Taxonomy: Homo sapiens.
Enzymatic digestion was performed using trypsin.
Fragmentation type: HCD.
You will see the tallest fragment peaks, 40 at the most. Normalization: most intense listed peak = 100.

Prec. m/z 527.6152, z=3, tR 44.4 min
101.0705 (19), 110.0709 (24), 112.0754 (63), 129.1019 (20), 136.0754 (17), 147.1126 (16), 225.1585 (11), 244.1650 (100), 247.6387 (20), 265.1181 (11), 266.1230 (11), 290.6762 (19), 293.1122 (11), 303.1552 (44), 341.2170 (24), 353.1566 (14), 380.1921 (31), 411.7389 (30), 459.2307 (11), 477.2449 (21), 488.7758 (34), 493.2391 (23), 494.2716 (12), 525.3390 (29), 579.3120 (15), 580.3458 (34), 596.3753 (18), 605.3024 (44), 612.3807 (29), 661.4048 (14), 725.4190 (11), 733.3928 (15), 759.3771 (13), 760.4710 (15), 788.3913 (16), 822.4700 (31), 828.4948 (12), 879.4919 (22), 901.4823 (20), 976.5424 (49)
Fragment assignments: y1 147.1126, y2 244.1650, y5 525.3390, y6 596.3753, y7 725.4190, y8 822.4700, y8++ 411.7389, y9 879.4919, y10 976.5424, y10++ 488.7758, b4 477.2449, b5 605.3024, b5++ 303.1552, b7 759.3771, b7++ 380.1921, b9++ 493.2391, y1-H2O 129.1019, b4-H2O 459.2307, a1 112.0754, a2 225.1585, internal HQ 266.1230, internal SHQ 353.1566, internal PEAPAL 579.3120, Q immonium 101.0705, H immonium 110.0709
Candidates, best first: {"[Acetyl]-PLSHQPGPEAPALPK": 0.90}
Modified residues: acetylation on the N-terminus
Calculated mass: 1579.8358 Da
Backbone bonds with an ion: 9 of 14
Protein: Valine--tRNA ligase (VARS1, P26640)
Residues: 215-229
Measured neutral mass: 1579.824 Da